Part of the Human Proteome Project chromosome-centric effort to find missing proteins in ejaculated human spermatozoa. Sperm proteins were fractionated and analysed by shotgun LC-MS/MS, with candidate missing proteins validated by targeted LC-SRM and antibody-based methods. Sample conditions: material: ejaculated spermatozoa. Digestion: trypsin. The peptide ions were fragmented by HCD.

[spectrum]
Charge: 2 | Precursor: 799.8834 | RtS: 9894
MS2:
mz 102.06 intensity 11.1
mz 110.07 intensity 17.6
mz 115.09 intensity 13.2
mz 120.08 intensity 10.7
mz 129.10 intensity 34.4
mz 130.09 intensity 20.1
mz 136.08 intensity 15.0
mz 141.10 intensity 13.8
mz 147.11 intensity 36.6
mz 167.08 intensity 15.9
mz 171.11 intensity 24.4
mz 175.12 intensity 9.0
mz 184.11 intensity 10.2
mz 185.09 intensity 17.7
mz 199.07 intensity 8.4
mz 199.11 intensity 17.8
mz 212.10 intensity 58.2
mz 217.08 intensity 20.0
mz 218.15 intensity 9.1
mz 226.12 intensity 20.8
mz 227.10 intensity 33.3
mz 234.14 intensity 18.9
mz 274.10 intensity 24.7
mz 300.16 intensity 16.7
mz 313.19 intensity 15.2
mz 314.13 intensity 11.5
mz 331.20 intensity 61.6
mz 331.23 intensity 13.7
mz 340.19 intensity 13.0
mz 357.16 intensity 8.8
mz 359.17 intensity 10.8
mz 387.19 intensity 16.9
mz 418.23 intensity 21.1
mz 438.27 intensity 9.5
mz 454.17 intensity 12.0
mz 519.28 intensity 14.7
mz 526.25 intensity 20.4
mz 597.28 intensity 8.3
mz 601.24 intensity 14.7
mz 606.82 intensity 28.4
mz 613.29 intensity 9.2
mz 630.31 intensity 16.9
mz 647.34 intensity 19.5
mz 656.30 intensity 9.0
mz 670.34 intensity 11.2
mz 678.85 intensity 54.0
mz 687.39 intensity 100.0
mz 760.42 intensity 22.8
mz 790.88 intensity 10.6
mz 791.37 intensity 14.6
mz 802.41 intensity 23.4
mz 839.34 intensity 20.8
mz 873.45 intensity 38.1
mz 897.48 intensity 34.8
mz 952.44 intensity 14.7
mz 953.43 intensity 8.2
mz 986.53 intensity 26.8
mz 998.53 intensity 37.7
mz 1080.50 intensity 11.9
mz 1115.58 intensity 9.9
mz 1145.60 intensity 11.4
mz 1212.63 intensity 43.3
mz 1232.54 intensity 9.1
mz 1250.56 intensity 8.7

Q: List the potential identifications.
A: (pyro)-QMPNFTHIQTSPSK - 99%

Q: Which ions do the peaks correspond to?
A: imm. H 110.07 | imm. F 120.08 | y1-18 129.10 | y1-17 130.09 | y1 147.11 | int SP-18 167.08 | int PN-28 184.11 | int SP 185.09 | int PN 212.10 | y2 234.14 | y3-18 313.19 | y3 331.20 | int PNF 359.17 | y4 418.23 | b4 454.17 | y5 519.28 | int PNFTH 597.28 | b5 601.24 | y11(2+) 630.31 | y6 647.34 | y12-17(2+) 670.34 | y12(2+) 678.85 | y7 760.42 | prec-18(2+) 790.88 | prec-17(2+) 791.37 | b7 839.34 | y8 897.48 | b8 952.44 | y9 998.53 | b9 1080.50 | y10 1145.60 | b11-18 1250.56
Likely interfering peptide: LGESPELADPC(cam)VLAK [z=2] - b2 171.11 | y2 218.15 | b3 300.16 | y3 331.23 | b4 387.19 | y6 687.39 | y7 802.41 | y8 873.45 | y9 986.53 | y10 1115.58 | y11 1212.63